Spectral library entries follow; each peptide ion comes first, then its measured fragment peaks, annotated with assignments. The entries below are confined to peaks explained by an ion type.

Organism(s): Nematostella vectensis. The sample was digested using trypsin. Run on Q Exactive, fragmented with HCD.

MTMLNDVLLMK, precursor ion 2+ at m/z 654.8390
104.053 <100> (M immonium)
129.102 <16> (y1-18)
130.086 <12> (y1-17)
147.113 <28> (y1)
185.165 <4> (int(VL-28))
205.100 <81> (a2)
213.159 <2> (int(VL))
215.085 <63> (b2-18)
217.137 <30> (int(ML-28))
227.175 <5> (int(LL))
228.134 <6> (int(LN))
233.095 <67> (b2)
245.132 <10> (int(ML))
260.142 <3> (y2-18)
278.153 <24> (y2)
328.185 <5> (int(DVL))
329.145 <12> (int(NDV))
343.160 <8> (int(LND))
346.125 <36> (b3-18)
346.177 <4> (int(TML))
359.174 <2> (int(MLN))
364.135 <12> (b3)
391.237 <25> (y3)
441.269 <2> (int(DVLL))
442.228 <17> (int(LNDV))
474.201 <6> (int(MLND))
504.322 <24> (y4)
603.389 <14> (y5)
718.414 <15> (y6)
832.458 <50> (y7)
928.508 <2> (y8-17)
945.541 <40> (y8)
1076.584 <35> (y9)
1177.637 <12> (y10)
How sure: 99%

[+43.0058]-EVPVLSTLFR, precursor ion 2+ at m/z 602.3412
84.045 <3> (E-18 immonium)
86.097 <1> (L/I immonium)
102.055 <11> (E immonium)
145.061 <19> (a1)
169.134 <52> (int(VP-28))
173.056 <100> (b1)
175.119 <7> (y1)
197.129 <45> (int(VP))
201.122 <1> (int(LS))
244.129 <3> (a2)
272.124 <11> (b2)
310.212 <8> (int(PVL))
322.186 <3> (y2)
369.178 <3> (b3)
397.244 <3> (int(PVLS))
435.270 <3> (y3)
457.776 <1> (y8-18^2)
466.782 <29> (y8^2)
536.317 <5> (y4)
623.351 <26> (y5)
736.435 <52> (y6)
835.504 <11> (y7)
914.539 <1> (y8-18)
915.525 <1> (y8-17)
932.555 <61> (y8)
1031.614 <3> (y9)
How sure: 90%